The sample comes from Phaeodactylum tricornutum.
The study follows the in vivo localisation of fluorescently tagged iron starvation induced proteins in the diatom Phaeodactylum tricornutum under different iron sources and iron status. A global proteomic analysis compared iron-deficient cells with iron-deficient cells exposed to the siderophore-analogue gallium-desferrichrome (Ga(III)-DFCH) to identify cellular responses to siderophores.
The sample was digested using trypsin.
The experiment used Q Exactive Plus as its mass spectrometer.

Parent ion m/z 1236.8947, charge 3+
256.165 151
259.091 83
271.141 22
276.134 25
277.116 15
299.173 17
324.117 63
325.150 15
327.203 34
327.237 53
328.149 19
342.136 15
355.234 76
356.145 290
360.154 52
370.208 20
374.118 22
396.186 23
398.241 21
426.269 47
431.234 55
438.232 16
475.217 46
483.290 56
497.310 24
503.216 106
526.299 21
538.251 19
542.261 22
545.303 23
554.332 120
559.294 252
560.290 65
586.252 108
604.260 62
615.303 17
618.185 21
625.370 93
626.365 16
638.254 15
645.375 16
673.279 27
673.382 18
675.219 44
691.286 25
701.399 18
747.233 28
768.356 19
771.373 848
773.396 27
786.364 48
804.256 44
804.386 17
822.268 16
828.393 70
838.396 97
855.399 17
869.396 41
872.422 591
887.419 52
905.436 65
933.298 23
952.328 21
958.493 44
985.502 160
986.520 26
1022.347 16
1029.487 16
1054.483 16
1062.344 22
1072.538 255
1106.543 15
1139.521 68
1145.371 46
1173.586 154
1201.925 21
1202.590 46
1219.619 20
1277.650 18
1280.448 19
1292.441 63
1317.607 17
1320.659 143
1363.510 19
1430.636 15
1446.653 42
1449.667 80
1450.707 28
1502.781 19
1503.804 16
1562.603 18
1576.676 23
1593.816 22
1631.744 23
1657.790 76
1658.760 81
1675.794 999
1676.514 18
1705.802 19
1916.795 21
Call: AALVQAAFGEDEDEEEETVPEEFTSLTPDQQQR (0.99)
Elemental formula: C157H238N40O64
Monoisotopic mass: 3707.6599 Da
Precursor error: +0.7 ppm
Cleavages seen: 18 of 32
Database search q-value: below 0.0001
Protein's organism: Phaeodactylum tricornutum
Observed mass: 3707.662 Da
Annotated peaks: {"256.165": "b3", "259.091": "internal-EE", "271.141": "internal-QAA", "276.134": "internal-AFG", "277.116": "internal-EF", "299.173": "internal-VQA", "327.237": "a4", "355.234": "b4", "356.145": "internal-PEE", "370.208": "internal-VQAA", "374.118": "internal-EDE", "431.234": "y3", "483.290": "b5", "503.216": "internal-PEEF", "542.261": "y4-NH3", "554.332": "b6", "559.294": "y4", "604.260": "internal-PEEFT", "625.370": "b7", "771.373": "y6", "838.396": "y14(2+)", "855.399": "y7-NH3", "872.422": "y7", "958.493": "b10", "985.502": "y8", "1072.538": "y9", "1173.586": "y10", "1202.590": "b12", "1317.607": "b13", "1320.659": "y11", "1446.653": "b14", "1657.790": "y14-H2O", "1658.760": "y14-NH3", "1675.794": "y14", "1916.795": "b18-H2O"}